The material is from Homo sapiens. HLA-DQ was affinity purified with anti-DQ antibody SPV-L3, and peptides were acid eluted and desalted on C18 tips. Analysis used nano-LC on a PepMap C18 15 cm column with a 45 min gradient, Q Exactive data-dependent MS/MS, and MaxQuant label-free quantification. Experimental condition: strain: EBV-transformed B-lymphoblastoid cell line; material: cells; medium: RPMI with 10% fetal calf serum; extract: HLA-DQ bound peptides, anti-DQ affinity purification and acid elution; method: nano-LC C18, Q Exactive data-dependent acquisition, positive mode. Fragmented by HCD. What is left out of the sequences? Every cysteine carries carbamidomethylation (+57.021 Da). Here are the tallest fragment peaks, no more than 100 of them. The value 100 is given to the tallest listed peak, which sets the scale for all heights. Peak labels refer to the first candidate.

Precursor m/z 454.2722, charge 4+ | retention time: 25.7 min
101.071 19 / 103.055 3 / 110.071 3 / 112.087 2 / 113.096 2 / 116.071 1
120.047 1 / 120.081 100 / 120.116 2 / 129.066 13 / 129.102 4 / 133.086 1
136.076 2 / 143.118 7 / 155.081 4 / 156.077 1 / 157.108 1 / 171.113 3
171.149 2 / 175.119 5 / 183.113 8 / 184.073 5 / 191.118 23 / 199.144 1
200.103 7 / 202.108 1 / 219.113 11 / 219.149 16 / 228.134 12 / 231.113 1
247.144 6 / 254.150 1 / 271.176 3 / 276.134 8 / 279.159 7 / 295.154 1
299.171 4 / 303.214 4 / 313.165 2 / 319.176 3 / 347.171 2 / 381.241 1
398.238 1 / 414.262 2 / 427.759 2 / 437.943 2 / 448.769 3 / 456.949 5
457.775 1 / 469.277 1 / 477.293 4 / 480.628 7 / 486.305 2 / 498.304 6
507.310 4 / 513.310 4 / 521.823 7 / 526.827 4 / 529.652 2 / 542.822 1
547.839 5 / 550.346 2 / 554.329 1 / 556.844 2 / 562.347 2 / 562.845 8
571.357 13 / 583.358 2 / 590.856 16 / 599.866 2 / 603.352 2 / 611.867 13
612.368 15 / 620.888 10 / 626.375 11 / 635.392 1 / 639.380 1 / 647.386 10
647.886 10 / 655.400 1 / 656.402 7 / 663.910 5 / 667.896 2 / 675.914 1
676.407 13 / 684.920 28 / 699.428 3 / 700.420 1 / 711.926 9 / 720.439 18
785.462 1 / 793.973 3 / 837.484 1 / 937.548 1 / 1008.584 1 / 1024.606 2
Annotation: 303.214 [y2 +RK]; 486.305 [y7(2+)]; 521.823 [y8(2+) +A]; 571.357 [y9(2+) +V]; 381.241 [y9(3+)]; 620.888 [y10(2+) +V]; 414.262 [y10(3+)]; 437.943 [y11(3+) +A]; 684.920 [y12(2+) +G]; 456.949 [y12(3+)]; 720.439 [y13(2+) +A]; 480.628 [y13(3+)]; 793.973 [y14(2+) +F]; 529.652 [y14(3+)]; 129.066 [b2 +GA]; 228.134 [b3 +V]; 129.102 [y1-18]; 513.310 [y8-17(2+)]; 562.845 [y9-17(2+)]; 676.407 [y12-17(2+)]; 711.926 [y13-17(2+)]; 785.462 [y14-17(2+)]; 101.071 [a2]; 143.118 [internal-AV-28]; 171.113 [internal-AV]; 171.149 [internal-VV-28]; 191.118 [internal-FA-28]; 199.144 [internal-VV]; 200.103 [internal-AGA]; 219.113 [internal-FA]; 219.149 [internal-VF-28]; 247.144 [internal-VF]; 276.134 [internal-FAG]; 299.171 [internal-AGAV]; 347.171 [internal-FAGA]; 112.087 [R-17 immonium]; 120.081 [F immonium]
Peptide: GAVFAGAVVAAVRWRRK
Conf.: very strong
PTMs: none | Cleavages seen: 10 of 16 | Precursor neutral mass: 1813.060 Da